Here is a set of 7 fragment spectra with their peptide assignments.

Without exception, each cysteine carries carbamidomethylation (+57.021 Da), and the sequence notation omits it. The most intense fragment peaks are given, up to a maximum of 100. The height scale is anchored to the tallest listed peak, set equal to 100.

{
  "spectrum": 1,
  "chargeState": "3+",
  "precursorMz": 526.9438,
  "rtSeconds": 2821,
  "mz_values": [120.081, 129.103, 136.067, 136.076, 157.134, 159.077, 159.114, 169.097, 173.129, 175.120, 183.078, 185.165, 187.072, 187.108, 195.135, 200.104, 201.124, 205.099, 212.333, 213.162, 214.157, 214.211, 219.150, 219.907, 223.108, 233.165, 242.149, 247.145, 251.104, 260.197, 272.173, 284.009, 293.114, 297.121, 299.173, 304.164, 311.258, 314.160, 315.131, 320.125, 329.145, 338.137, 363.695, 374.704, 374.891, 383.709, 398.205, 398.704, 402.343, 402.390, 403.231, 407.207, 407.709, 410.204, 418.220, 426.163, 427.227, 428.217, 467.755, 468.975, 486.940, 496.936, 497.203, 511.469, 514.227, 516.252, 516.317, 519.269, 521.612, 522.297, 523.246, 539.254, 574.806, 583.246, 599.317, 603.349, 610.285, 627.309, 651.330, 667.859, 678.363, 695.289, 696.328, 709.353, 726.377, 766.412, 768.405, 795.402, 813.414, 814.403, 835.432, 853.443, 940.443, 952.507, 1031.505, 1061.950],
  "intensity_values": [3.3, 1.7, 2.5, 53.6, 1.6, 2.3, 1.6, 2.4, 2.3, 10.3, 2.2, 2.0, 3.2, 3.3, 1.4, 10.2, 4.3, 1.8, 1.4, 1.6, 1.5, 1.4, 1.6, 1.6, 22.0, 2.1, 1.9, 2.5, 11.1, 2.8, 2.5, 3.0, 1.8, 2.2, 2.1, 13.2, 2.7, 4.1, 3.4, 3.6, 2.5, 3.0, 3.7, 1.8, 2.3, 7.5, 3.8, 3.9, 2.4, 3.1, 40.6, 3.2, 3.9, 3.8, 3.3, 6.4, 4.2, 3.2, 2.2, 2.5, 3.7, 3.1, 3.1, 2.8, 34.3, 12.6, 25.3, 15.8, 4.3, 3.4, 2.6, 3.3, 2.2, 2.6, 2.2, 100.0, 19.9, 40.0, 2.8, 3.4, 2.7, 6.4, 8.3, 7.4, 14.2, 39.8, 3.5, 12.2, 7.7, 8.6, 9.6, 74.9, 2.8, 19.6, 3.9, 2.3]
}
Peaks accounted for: immonium Y 136.08; VS-CO internal 159.11; VS-H2O internal 169.10; SL-CO internal 173.13; y1 175.12; b2-NH3 183.08; LV-CO internal 185.17; VS internal 187.11; b2 200.10; SL internal 201.12; LV internal 213.16; SY-CO internal 223.11; SY internal 251.10; ENA-H2O internal 297.12; NAL internal 299.17; y2 304.16; ENA internal 315.13; SYS-H2O internal 320.13; b3 329.15; SYS internal 338.14; y6-H2O^2+ 374.70; y6^2+ 383.71; y3 403.23; y7-H2O^2+ 418.22; b4-NH3 426.16; y7^2+ 427.23; ENAL internal 428.22; y8-H2O^2+ 467.76; b5-NH3 497.20; b5 514.23; y4 516.32; a6 599.32; y5 603.35; b6-NH3 610.29; b6 627.31; b7-NH3 709.35; b7 726.38; y6 766.41; b8-H2O 795.40; b8 813.41; y7-H2O 835.43; y7 853.44; y8 952.51
Shortlist:
#1 AQENALVSYSLVER (99%)
Cleavages seen: 11 of 13

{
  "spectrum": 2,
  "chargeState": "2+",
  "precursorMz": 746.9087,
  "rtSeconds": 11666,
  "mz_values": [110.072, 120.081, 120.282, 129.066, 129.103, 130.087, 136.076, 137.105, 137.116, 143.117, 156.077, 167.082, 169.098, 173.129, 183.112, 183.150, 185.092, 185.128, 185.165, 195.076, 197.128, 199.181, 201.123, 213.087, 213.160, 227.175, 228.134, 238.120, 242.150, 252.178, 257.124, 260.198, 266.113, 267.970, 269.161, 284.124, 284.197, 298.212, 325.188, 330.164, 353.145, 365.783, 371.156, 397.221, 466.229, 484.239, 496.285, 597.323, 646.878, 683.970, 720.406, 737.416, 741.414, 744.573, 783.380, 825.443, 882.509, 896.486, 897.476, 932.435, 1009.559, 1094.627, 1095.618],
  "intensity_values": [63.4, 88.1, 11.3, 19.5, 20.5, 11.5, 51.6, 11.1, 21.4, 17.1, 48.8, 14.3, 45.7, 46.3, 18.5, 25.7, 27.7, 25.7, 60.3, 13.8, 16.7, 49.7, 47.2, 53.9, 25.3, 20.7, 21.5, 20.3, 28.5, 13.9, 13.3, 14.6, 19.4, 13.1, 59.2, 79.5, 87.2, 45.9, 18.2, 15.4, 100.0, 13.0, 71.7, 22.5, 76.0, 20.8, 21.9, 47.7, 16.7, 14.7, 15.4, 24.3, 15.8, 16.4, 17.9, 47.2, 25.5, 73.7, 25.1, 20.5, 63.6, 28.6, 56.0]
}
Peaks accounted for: immonium H 110.07; y1 156.08; PA internal 169.10; SL-CO internal 173.13; SL-H2O internal 183.11; a2 185.09; LA internal 185.13; LV-CO internal 185.17; b2-H2O 195.08; LL-CO internal 199.18; SL internal 201.12; b2 213.09; LV internal 213.16; LL internal 227.18; VQ internal 228.13; QL internal 242.15; b3-H2O 266.11; y2 269.16; b3 284.12; LLA internal 298.21; SEL internal 330.16; b4-H2O 353.15; b4 371.16; y3 397.22; b5-H2O 466.23; b5 484.24; y4 496.29; b6 597.32; y6-H2O 720.41; y7 825.44; y8 896.49; y9 1009.56
Shortlist:
#1 DPASLLASELVQLH (99%)
Cleavages seen: 10 of 13

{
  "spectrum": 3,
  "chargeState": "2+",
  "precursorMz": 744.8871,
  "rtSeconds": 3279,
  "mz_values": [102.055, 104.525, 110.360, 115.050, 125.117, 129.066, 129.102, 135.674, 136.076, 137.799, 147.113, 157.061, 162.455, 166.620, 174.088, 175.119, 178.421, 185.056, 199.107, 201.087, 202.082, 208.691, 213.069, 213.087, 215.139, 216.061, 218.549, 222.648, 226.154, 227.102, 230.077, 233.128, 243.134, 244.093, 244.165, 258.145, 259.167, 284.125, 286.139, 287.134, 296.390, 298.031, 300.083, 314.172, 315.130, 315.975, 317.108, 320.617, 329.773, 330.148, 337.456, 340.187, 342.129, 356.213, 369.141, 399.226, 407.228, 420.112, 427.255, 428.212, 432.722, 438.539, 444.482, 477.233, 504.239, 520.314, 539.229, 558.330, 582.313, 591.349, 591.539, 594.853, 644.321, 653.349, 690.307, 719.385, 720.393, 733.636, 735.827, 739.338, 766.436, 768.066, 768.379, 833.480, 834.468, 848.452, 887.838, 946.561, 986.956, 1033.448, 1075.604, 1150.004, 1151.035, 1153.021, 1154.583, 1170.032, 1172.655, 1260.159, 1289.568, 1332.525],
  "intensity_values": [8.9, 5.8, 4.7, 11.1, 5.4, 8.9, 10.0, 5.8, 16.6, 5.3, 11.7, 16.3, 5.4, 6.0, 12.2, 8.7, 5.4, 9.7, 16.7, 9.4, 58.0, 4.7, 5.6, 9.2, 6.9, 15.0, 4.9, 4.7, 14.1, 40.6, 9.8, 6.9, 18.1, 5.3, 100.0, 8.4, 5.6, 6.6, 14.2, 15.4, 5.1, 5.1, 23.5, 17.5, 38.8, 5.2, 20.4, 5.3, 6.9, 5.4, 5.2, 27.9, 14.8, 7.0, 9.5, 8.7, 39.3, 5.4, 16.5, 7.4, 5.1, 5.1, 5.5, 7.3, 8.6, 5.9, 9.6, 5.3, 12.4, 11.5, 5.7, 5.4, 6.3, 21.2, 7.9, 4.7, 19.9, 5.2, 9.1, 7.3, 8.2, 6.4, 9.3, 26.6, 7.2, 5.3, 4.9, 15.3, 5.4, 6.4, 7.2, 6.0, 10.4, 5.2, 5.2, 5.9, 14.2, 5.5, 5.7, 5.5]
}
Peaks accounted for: immonium E 102.06; y1-H2O 129.10; immonium Y 136.08; y1 147.11; a2 174.09; b2-NH3 185.06; b2 202.08; y2-H2O 226.15; y2 244.17; b3-NH3 300.08; LEA internal 314.17; b3 317.11; PEL internal 340.19; DPE internal 342.13; y3 407.23; LLEA internal 427.26; EALY internal 477.23; y4 520.31; PELLE internal 582.31; y5 591.35; PELLEA internal 653.35; y6 720.39; y7 833.48; y8 946.56; y9 1075.60; y10 1172.66
Shortlist:
#1 SNDPELLEALYPK (99%)
Cleavages seen: 11 of 12

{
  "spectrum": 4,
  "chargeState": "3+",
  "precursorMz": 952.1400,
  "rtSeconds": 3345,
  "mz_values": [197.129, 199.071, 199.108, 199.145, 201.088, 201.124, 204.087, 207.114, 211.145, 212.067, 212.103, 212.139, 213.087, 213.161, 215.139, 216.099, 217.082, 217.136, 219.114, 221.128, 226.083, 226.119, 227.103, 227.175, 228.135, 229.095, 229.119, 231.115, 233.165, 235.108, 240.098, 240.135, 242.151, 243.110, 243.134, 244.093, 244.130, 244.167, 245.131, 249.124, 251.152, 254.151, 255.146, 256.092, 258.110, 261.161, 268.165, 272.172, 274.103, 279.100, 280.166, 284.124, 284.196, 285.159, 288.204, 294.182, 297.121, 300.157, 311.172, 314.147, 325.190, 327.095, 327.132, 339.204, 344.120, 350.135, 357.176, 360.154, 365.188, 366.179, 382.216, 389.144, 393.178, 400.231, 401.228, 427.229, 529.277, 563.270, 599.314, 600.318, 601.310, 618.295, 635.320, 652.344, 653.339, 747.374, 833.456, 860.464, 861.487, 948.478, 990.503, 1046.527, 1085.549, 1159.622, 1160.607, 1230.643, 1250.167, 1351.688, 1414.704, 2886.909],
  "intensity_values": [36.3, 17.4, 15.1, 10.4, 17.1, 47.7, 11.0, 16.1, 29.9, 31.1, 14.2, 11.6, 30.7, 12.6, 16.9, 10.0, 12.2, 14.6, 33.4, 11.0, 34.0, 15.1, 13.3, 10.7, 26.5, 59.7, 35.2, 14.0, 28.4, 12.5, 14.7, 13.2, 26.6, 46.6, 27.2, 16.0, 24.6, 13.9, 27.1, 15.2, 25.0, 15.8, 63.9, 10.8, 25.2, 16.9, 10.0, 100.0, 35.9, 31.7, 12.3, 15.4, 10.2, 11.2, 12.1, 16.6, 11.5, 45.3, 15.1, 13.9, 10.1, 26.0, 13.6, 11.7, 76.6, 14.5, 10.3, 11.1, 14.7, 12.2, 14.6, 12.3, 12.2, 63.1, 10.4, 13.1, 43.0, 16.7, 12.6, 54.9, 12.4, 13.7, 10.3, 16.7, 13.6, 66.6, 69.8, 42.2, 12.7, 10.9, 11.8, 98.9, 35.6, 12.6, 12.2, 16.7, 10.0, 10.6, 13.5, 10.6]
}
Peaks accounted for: b3-H2O 226.12; AIG internal 242.15; GDA internal 244.09; b3 244.13; y2-NH3 255.15; TGD-H2O internal 256.09; y2 272.17; TGD internal 274.10; DAI internal 300.16; NQA internal 314.15; b4-H2O 339.20; DAY internal 350.14; DAIG internal 357.18; y6-H2O^2+ 365.19; y3 400.23; LNQA internal 427.23; y4 529.28; b6 599.31; y5 600.32; b7-H2O 652.34; y6 747.37; y7 860.46; y9 1046.53; b11-NH3 1085.55; b12 1159.62; y11 1230.64
Shortlist:
#1 SVGLNQAIAFTGDAYDAIGELFAEQPR selected as M+1 (90%)
Cleavages seen: 11 of 26

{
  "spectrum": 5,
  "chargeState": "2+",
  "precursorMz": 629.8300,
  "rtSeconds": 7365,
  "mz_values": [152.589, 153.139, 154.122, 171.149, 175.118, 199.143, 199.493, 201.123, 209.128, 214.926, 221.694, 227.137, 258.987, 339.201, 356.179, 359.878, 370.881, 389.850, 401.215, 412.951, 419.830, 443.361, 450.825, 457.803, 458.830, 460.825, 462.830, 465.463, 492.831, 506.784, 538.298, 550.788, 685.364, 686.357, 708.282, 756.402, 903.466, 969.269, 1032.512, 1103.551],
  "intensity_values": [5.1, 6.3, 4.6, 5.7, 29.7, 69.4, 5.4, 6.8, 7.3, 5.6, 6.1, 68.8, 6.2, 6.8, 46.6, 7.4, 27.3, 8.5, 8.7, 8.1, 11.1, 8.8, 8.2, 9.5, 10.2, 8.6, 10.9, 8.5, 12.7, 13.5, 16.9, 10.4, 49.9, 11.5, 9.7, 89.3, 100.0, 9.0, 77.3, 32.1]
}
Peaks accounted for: y1 175.12; a2 199.14; SL internal 201.12; b2-H2O 209.13; b2 227.14; b3 356.18; y4 538.30; y5 685.36; y6 756.40; y7 903.47; y8 1032.51; y9 1103.55
Shortlist:
#1 (ac)-LAEFAFSLYR (99%)
Cleavages seen: 7 of 9

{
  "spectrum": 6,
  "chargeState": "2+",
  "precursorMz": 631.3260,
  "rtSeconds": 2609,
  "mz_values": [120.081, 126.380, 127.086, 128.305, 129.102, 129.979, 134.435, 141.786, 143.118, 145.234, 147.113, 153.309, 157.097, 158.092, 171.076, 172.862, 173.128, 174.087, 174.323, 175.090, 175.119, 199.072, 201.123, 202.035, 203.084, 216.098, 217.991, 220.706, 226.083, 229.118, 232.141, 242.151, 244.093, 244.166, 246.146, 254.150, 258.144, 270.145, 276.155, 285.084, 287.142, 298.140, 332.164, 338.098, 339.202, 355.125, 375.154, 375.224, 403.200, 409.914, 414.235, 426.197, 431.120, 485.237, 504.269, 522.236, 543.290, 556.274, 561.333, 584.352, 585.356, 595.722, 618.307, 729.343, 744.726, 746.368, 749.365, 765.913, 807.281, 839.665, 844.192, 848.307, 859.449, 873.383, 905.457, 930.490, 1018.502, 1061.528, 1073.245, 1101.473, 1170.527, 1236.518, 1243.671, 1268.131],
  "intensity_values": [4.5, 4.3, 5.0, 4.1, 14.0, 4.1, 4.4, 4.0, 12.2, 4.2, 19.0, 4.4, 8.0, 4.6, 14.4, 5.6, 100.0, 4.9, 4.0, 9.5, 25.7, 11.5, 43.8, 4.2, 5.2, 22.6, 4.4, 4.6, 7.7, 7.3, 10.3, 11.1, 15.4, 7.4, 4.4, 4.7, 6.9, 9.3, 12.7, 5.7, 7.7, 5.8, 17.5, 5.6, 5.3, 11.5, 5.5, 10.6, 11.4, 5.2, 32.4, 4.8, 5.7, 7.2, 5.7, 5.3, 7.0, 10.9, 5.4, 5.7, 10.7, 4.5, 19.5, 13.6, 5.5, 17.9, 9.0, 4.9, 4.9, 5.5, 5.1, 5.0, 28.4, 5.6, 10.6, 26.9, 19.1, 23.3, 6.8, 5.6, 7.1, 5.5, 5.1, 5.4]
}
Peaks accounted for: y1-H2O 129.10; y1 147.11; a2 173.13; MA-CO internal 175.09; b2 201.12; MA internal 203.08; NE-CO internal 216.10; NE-H2O internal 226.08; EV internal 229.12; IQ internal 242.15; NE internal 244.09; y2-H2O 258.14; y2 276.16; b3 332.16; y3 375.22; b4 403.20; IQNE internal 485.24; y4 504.27; y5 618.31; y6-NH3 729.34; y6 746.37; y7 859.45; y8 930.49; y9 1061.53
Shortlist:
#1 SIMAIQNEVEK (99%)
Cleavages seen: 9 of 10

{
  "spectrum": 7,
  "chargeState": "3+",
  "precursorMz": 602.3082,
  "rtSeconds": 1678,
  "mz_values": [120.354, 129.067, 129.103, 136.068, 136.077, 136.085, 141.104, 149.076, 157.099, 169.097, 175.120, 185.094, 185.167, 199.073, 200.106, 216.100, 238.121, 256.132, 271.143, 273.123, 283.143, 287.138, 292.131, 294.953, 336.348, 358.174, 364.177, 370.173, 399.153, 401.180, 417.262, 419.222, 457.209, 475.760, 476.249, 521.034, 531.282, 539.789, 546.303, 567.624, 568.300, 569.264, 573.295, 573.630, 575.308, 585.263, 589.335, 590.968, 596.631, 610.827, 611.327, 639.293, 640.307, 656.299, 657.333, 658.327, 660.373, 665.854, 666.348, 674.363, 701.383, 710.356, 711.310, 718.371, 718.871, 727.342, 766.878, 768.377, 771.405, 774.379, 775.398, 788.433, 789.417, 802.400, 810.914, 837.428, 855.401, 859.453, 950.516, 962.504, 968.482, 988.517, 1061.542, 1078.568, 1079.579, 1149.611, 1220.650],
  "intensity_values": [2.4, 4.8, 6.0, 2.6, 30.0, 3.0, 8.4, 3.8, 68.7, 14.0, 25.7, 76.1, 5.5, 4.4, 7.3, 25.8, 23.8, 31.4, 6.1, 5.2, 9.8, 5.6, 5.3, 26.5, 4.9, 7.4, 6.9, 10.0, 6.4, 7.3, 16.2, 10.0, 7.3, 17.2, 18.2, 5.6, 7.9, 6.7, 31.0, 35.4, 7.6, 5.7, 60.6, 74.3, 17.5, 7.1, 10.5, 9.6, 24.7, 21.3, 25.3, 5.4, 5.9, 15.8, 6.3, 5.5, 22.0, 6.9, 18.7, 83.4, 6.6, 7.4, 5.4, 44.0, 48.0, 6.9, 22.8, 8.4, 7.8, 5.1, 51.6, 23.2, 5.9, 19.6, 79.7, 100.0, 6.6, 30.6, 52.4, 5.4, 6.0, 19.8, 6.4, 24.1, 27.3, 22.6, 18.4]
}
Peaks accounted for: immonium Y 136.08; PA-CO internal 141.10; a2 157.10; PA internal 169.10; y1 175.12; b2 185.09; QA internal 200.11; SQ internal 216.10; b3-H2O 238.12; b3 256.13; QAA internal 271.14; ANS internal 273.12; PAN internal 283.14; SQA internal 287.14; YQ internal 292.13; SQAA internal 358.17; b4 370.17; ANSQ internal 401.18; y3 417.26; y6^2+ 419.22; b5 457.21; y7^2+ 475.76; y8-NH3^2+ 531.28; y8^2+ 539.79; y4 546.30; y15^3+ 573.30; y15^3+ iso1 573.63; y9^2+ 575.31; b6 585.26; parent-NH3^3+ 596.63; y10^2+ 610.83; y10^2+ iso1 611.33; b7 656.30; y5-NH3 657.33; y11-H2O^2+ 665.85; y11-NH3^2+ 666.35; y5 674.36; y12^2+ 718.37; y12^2+ iso1 718.87; b8 727.34; y13-NH3^2+ 766.88; y13^2+ 775.40; y14-NH3^2+ 802.40; y14^2+ 810.91; y6 837.43; b9 855.40; y15^2+ 859.45; y7 950.52; b10 968.48; y8-NH3 1061.54; y8 1078.57; y8 iso1 1079.58; y9 1149.61; y10 1220.65
Shortlist:
#1 SPANSQAAQLYQENKR (99%)
Cleavages seen: 14 of 15

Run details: Material from Homo sapiens was analysed. Acquired with HCD fragmentation.